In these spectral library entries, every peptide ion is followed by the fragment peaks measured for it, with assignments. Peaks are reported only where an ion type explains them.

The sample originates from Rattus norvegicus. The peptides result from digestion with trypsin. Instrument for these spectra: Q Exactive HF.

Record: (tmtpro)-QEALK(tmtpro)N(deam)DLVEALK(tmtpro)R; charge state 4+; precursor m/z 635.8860
175.119 : 51 "y1"; 305.214 : 28 "intact tag"; 433.273 : 23 "b1"; 562.316 : 29 "b2"; 615.386 : 12 "y8-18^2";
633.353 : 25 "b3"; 746.434 : 22 "b4"; 774.516 : 10 "y4-17"; 791.542 : 62 "y4"; 903.559 : 13 "y5-17";
920.585 : 16 "y5"; 1019.657 : 10 "y6"; 1132.738 : 95 "y7"; 1247.765 : 68 "y8"; 1293.765 : 24 "b6";
1362.794 : 34 "y9"; 1408.794 : 100 "b7"; 1521.877 : 49 "b8"; 1620.946 : 23 "b9"; 1749.985 : 31 "b10";
1795.092 : 10 "y10"; 1908.178 : 18 "y11"; 1934.118 : 11 "b12"; 1979.213 : 17 "y12"
ID confidence: 0.99

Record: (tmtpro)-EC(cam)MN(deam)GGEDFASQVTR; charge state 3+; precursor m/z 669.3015
115.050 : 6 "GG internal"; 120.081 : 75 "immonium F"; 158.092 : 4 "y1-17"; 159.076 : 6 "AS internal"; 173.056 : 4 "N(deam)G internal";
175.119 : 23 "y1"; 187.071 : 12 "GE internal"; 216.098 : 9 "SQ internal"; 227.066 : 5 "ED-18 internal"; 230.077 : 4 "N(deam)GG internal";
235.108 : 15 "DF-28 internal"; 244.093 : 7 "GGE internal"; 245.077 : 7 "ED internal"; 247.075 : 6 "MN(deam) internal"; 259.140 : 8 "y2-17";
263.103 : 6 "DF internal"; 276.167 : 17 "y2"; 287.134 : 4 "ASQ internal"; 302.098 : 8 "GED internal"; 305.215 : 16 "intact tag";
358.208 : 4 "y3-17"; 359.120 : 9 "N(deam)GGE internal"; 375.235 : 15 "y3"; 406.262 : 4 "a1"; 407.106 : 5 "C(cam)MN(deam) internal";
434.257 : 49 "b1"; 486.267 : 5 "y4-17"; 503.294 : 10 "y4"; 566.293 : 12 "a2"; 573.298 : 5 "y5-17";
576.277 : 8 "b2-18"; 590.326 : 84 "y5"; 594.288 : 86 "b2"; 661.363 : 100 "y6"; 697.333 : 11 "a3";
707.316 : 3 "b3-18"; 725.328 : 29 "b3"; 808.431 : 69 "y7"; 840.355 : 57 "b4"; 897.377 : 25 "b5";
905.448 : 5 "y8-18"; 923.458 : 74 "y8"; 936.387 : 10 "b6-18"; 954.398 : 30 "b6"; 1034.490 : 5 "y9-18";
1052.501 : 14 "y9"; 1083.441 : 9 "b7"; 1091.513 : 3 "y10-18"; 1109.523 : 11 "y10"; 1148.529 : 4 "y11-18";
1166.544 : 23 "y11"; 1180.459 : 10 "b8-18"; 1198.468 : 41 "b8"; 1281.572 : 9 "y12"
ID confidence: 0.99

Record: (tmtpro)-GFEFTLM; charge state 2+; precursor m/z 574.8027
120.081 : 63 "immonium F"; 150.058 : 17 "y1"; 187.144 : 12 "TL-28 internal"; 215.139 : 4 "TL internal"; 221.128 : 1 "FT-28 internal";
231.113 : 13 "FT-18 internal"; 249.123 : 3 "FT internal"; 263.142 : 12 "y2"; 305.215 : 3 "intact tag"; 362.236 : 12 "b1";
481.310 : 6 "a2"; 509.304 : 31 "b2"; 610.352 : 13 "a3"; 638.347 : 100 "b3"; 757.420 : 17 "a4";
785.415 : 49 "b4"; 858.468 : 8 "a5"; 868.452 : 42 "b5-18"; 886.462 : 23 "b5"
ID confidence: 0.99

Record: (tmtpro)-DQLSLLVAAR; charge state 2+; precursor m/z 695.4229
158.092 : 2 "y1-17"; 175.119 : 10 "y1"; 229.129 : 1 "y2-17"; 246.156 : 1 "y2"; 300.167 : 1 "y3-17";
305.214 : 3 "intact tag"; 317.193 : 2 "y3"; 416.262 : 2 "y4"; 420.241 : 6 "b1"; 529.345 : 2 "y5";
548.300 : 3 "b2"; 642.429 : 1 "y6"; 661.384 : 3 "b3"; 686.418 : 2 "precursor-18^2"; 729.461 : 3 "y7";
730.406 : 3 "b4-18"; 748.415 : 5 "b4"; 842.545 : 3 "y8"; 843.489 : 2 "b5-18"; 861.499 : 9 "b5";
953.580 : 2 "y9-17"; 970.604 : 23 "y9"; 974.584 : 7 "b6"; 1073.654 : 2 "b7"; 1144.690 : 2 "b8";
1389.838 : 100 "precursor"
ID confidence: 0.99